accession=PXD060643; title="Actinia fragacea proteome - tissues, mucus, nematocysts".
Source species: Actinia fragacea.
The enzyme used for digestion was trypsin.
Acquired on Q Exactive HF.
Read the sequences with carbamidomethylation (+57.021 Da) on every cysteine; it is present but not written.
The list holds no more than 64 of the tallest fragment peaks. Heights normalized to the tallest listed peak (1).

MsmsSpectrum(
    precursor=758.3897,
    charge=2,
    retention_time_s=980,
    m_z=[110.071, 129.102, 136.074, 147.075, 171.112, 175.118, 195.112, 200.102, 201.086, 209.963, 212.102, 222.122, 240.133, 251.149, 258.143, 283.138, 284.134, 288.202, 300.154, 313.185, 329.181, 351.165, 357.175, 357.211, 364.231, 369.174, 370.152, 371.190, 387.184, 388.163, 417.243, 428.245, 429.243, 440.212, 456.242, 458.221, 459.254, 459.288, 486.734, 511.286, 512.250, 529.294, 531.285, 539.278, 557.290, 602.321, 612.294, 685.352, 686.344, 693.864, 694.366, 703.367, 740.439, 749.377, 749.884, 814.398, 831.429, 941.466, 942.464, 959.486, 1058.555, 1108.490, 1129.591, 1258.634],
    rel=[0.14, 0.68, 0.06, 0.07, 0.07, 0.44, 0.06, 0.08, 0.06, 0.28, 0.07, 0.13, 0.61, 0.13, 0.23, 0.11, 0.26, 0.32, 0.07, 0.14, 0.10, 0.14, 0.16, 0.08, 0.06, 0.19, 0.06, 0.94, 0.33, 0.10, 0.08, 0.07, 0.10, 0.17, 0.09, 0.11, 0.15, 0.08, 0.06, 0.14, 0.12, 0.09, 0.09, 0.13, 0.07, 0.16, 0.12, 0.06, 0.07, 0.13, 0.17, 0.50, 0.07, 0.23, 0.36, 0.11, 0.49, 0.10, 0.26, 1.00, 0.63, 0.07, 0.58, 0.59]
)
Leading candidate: EKEAVQQTANELR 99%
Modified residues: none
Theoretical neutral mass: 1514.7689 Da
Mass error: -2.7 ppm
Share of listed intensity explained: 66%
Cleavages seen: 12 of 12
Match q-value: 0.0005
Neutral mass: 1514.765 Da
Stretches of unproven order: none
Explained peaks:
- 959.49: y8
- 1058.56: y9
- 240.13: b2-H2O
- 1258.63: y11
- 1129.59: y10
- 703.37: y6
- 831.43: y7
- 175.12: y1
- 749.88: precursor-NH3²⁺
- 387.18: b3
- 288.20: y2
- 942.46: y8-NH3
- 749.38: precursor-H2O²⁺
- 258.14: b2
- 369.17: b3-H2O
- 694.37: y12²⁺+i
- 440.21: b4-H2O
- 357.18: NEL internal
- 602.32: y5
- 539.28: b5-H2O
- 693.86: y12²⁺
- 458.22: b4
- 814.40: y7-NH3
- 329.18: KEA internal
- 941.47: y8-H2O
- 531.29: y4
- 529.29: a5
- 417.24: y3
- 557.29: b5
- 171.11: AV internal
- 686.34: y6-NH3
- 300.15: EAV internal
- 428.25: KEAV internal
- 685.35: b6
- 201.09: EA internal